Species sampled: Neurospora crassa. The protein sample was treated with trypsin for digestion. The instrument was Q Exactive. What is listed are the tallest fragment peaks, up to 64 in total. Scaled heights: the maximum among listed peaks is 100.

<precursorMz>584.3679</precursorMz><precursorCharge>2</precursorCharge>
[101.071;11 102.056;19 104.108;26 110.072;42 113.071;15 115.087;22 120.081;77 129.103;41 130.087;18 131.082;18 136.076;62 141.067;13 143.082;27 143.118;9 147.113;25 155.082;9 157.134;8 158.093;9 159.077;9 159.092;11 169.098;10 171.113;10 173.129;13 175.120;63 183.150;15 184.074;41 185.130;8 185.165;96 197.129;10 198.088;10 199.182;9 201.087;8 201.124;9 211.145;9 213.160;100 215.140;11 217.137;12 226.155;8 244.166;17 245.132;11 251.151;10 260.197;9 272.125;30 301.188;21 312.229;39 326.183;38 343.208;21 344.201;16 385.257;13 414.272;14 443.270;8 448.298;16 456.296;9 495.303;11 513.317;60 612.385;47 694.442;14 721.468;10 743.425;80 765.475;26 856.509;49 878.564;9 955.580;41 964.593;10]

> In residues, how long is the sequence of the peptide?
11 residues.

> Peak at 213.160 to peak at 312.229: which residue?
Taking the difference yields 99.069, in agreement with valine (V), residue mass 99.068.

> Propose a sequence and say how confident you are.
LVVIMVGLPAR (prob. 0.99)

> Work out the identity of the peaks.
213.160  b2
185.165  a2
743.425  y7
175.120  y1
513.317  y5
856.509  y8
612.385  y6
955.580  y9
312.229  b3
326.183  y3-NH3
343.208  y3
344.201  internal-VIM
183.150  internal-LP-CO
694.442  b7-H2O
217.137  internal-IM-CO
245.132  internal-IM
169.098  internal-PA
171.113  internal-GL
143.118  internal-GL-CO
158.093  y1-NH3
211.145  internal-LP
456.296  y4
443.270  internal-VVIM

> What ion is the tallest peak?
m/z 213.160: b2, the first 2 residues (LV), charge 1+.

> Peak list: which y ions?
y1, y3, y4, y5, y6, y7, y8 and y9.

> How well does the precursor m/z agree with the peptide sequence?
Taking 584.3677 as the calculated m/z, the error equals +0.3 ppm.